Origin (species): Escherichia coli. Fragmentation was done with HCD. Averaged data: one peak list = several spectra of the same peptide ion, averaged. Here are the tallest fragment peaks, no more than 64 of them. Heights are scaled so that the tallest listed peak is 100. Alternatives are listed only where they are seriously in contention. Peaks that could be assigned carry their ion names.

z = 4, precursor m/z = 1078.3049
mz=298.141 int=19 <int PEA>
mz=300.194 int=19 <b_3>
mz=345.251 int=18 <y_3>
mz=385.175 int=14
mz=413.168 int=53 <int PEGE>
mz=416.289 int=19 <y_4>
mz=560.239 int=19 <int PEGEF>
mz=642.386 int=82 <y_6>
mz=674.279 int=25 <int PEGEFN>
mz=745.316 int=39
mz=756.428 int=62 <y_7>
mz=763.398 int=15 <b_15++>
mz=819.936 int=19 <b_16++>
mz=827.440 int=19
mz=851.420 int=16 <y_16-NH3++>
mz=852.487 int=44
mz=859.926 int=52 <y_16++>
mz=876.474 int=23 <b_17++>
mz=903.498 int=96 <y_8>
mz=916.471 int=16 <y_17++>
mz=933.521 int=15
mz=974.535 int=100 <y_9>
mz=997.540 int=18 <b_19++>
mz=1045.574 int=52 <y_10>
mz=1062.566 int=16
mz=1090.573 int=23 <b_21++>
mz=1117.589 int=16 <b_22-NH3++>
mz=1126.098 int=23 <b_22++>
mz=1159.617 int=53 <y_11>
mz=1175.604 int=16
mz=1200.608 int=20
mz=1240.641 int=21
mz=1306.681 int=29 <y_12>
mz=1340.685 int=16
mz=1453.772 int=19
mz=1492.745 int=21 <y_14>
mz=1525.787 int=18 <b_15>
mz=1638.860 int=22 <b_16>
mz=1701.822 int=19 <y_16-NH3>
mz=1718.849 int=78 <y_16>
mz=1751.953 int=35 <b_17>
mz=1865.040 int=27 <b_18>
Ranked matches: {"VSILGGGLAGWQRDDLLLEEGAVELPEGEFNAAFNPEAVVK": "99%"}
Modified residues: none | Chemical formula: C194H301N49O62 | Share of listed intensity explained: 82% | From protein: 3-mercaptopyruvate sulfurtransferase (sseA, P31142) | Organism: Escherichia coli | Residues the ladder does not order: V1-I3, L4-D15, E20-G21, V23-E24, P26-E27, G28-E29, P36-E37, V39-K41